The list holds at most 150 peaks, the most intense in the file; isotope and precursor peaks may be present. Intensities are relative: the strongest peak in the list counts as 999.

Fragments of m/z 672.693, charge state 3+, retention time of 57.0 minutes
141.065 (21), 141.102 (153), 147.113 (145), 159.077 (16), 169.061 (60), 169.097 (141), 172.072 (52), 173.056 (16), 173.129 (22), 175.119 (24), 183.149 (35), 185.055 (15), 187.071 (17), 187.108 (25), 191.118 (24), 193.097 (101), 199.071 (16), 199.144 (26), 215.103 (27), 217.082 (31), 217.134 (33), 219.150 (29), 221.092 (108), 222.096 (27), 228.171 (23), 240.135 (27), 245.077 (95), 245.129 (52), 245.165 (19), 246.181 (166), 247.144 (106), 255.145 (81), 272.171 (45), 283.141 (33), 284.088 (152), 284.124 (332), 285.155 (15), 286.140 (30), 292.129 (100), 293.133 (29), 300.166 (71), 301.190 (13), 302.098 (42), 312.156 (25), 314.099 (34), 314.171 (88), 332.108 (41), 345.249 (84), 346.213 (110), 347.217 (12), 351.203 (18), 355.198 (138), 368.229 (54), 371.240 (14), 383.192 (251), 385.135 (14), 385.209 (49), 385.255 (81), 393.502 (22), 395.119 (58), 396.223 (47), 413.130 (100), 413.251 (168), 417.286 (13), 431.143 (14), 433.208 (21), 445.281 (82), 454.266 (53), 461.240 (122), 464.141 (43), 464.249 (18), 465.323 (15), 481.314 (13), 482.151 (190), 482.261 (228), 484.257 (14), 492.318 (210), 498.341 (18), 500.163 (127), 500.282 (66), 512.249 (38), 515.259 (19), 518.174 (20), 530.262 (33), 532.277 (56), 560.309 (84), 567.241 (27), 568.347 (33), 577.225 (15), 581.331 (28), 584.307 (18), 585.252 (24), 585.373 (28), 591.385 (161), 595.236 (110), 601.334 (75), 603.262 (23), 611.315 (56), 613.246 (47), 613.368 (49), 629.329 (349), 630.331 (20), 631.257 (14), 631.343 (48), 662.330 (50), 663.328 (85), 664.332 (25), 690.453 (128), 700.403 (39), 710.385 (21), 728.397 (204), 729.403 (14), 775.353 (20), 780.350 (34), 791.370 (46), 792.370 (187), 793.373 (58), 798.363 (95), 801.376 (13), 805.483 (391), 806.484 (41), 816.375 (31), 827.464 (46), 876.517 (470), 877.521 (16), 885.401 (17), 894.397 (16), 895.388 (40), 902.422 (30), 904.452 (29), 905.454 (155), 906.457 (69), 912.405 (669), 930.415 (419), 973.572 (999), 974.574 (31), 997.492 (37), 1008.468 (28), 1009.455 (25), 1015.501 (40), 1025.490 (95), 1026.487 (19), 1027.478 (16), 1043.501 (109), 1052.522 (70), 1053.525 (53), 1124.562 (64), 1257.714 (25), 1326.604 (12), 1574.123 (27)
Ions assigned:
147.11  y1 +K
246.18  y2 +V
345.25  y3 +V
173.13  y3++
492.32  y4 +F
591.39  y5 +V
690.45  y6 +V
805.48  y7 +D
876.52  y8 +A
973.57  y9 +P
1257.71  y12 +GNI
187.07  b2 +EG
302.10  b3 +D
431.14  b4 +E
518.17  b5 +S
631.26  b6 +I
816.38  b8 +KG
930.42  b9 +N
1043.50  b10 +I
1326.60  b13 +PAD
228.17  y2-H2O
169.06  b2-H2O
284.09  b3-H2O
413.13  b4-H2O
500.16  b5-H2O
613.25  b6-H2O
798.36  b8-H2O
912.41  b9-H2O
1025.49  b10-H2O
159.08  a2
603.26  a6
902.42  a9
1015.50  a10
141.10  PA-CO internal
169.10  PA internal
172.07  GN internal
173.06  GD internal
187.11  DV-CO internal
199.07  ES-H2O internal
199.14  VV internal
215.10  DV internal
217.08  ES internal
219.15  VF-CO internal
245.08  DE internal
247.14  VF internal
284.12  PAD internal
285.16  GNI internal
286.14  ADV internal
300.17  KGN internal
314.10  DES-H2O internal
314.17  DVV internal
332.11  DES internal
346.21  VVF internal
383.19  PADV internal
385.21  ADVV internal
396.22  NIPA internal
413.25  IKGN internal
445.28  VVFV internal
461.24  DVVF internal
482.26  PADVV internal
629.33  PADVVF internal
347.22  VVF internal M+1
630.33  PADVVF internal M+1
806.48  y7 M+1
877.52  y8 M+1
974.57  y9 M+1
1026.49  b10-H2O M+1
Putative peptide: EGDESIKGNIPADVVFVVK - 99%
Chemical formula: C90H146N22O30
Monoisotopic mass: 2015.0575 Da
Protein match: DnaJ homolog subfamily B member 13 (G4VQD2)
Measured neutral mass: 2015.057 Da
Residues the ladder does not order: E1-G2

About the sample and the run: This sample is of Schistosoma mansoni origin. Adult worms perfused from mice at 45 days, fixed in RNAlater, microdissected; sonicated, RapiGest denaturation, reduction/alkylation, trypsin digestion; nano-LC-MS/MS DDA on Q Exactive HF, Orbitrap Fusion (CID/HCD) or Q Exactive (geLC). Experimental condition: material: esophageal fragment; time: adult, 45 days after mouse infection. Digestion enzyme: trypsin.